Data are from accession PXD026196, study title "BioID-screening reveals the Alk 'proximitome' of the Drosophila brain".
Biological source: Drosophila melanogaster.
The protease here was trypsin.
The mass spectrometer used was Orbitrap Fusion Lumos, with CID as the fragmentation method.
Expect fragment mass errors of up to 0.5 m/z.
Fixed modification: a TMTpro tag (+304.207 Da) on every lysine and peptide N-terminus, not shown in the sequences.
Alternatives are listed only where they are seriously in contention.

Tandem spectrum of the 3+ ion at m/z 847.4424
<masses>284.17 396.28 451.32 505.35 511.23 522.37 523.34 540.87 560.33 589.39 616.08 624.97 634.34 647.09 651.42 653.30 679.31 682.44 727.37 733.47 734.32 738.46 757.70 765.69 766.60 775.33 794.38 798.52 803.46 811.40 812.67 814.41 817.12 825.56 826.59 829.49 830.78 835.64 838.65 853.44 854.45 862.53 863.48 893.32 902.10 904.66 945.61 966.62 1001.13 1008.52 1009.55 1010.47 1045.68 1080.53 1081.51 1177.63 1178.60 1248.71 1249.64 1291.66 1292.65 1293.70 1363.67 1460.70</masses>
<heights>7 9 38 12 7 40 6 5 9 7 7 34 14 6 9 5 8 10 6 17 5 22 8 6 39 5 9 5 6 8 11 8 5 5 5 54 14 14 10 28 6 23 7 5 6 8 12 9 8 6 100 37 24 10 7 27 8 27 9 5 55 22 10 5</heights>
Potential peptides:
- TVEVEM[Oxidation]PADPANLDSEAK | secure, 99%
Formula: C96[13C]14H180N22[15N]4O39S; Monoisotopic mass: 2539.2973 Da; Share of listed intensity explained: 75%; From protein: Acetyl-CoA carboxylase, isoform A (Acc, A1Z784); Species: Drosophila melanogaster; Residues the ladder does not order: T1-V2, P7-A8, P10-A11
Labelled peaks:
451.32,y1
522.37,y2
651.42,y3
738.46,y4
853.44,y5
966.62,y6
1080.53,y7
540.87,y7++
1248.71,y9
624.97,y9++
1363.67,y10
682.44,y10++
766.60,y12++
904.66,y14++
505.35,b2
634.34,b3
733.47,b4
862.53,b5
1009.55,b6
1177.63,b8
1292.65,b9
647.09,b9++
1460.70,b11
902.10,b14++
945.61,b15++
1045.68,b17++
835.64,b13-H2O++
1001.13,b16-H2O++
523.34,y2 iso1
734.32,b4 iso1
854.45,y5 iso1
863.48,b5 iso1
1010.47,b6 iso1
1081.51,y7 iso1
1178.60,b8 iso1
1249.64,y9 iso1
1293.70,b9 iso1